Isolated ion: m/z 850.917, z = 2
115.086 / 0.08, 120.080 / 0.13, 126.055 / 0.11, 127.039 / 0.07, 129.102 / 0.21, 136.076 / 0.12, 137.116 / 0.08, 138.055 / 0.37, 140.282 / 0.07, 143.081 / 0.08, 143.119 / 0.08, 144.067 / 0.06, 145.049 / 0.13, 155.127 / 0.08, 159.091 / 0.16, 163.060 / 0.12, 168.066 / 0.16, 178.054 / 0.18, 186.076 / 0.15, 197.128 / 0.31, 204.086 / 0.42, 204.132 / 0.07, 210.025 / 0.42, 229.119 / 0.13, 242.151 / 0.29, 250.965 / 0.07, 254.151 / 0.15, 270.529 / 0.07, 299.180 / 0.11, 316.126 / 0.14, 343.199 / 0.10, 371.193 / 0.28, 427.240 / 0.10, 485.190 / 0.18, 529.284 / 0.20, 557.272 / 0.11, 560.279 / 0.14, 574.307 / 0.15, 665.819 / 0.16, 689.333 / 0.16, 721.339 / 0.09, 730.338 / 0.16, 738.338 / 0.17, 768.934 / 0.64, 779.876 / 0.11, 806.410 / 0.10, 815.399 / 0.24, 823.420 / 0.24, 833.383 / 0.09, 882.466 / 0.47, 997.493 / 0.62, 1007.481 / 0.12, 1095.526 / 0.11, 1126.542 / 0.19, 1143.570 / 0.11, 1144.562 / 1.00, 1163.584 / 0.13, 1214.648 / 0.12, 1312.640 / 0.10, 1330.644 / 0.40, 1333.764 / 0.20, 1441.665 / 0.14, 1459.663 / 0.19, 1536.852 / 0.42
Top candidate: AAVEWFDGK(+8)DFQGSK(+8), 99%
Mods: a heavy SILAC label on K9 and a heavy SILAC label on K15
Theoretical neutral mass: 1699.8177 Da
Share of listed intensity explained: 48%
Backbone bonds with an ion: 13 of 14
Protein match: RNA-binding protein EWS (EWSR1, Q01844)
Position in protein: 425-439
Neutral mass: 1699.819 Da
Peak assignments: a2 (115.086), immonium F (120.080), y1-H2O (137.116), b2 (143.081), y1 (155.127), immonium W (159.091), int VE (229.119), b3 (242.151), y3 (299.180), a4 (343.199), b4 (371.193), y4 (427.240), b5 (557.272), y5 (574.307), y11(2+) (665.819), y6 (689.333), b13-H2O(2+) (721.339), b13(2+) (730.338), y13(2+) (779.876), y14(2+) (815.399), y8 (882.466), y9 (997.493), y10-H2O (1126.542), y10 (1144.562), y11-H2O (1312.640), y11 (1330.644), b13-H2O (1441.665), b13 (1459.663)

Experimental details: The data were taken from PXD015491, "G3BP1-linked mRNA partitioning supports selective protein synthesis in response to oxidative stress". The biological material was derived from Homo sapiens. Sample details: strain: PC-3; material: cells; extract: streptavidin pull-down of APEX-biotinylated proteins; silac mix: light empty-vector APEX control and heavy APEX-G3BP1. Proteins were digested with trypsin. Tandem mass spectra were obtained on Orbitrap Fusion Lumos by means of HCD fragmentation.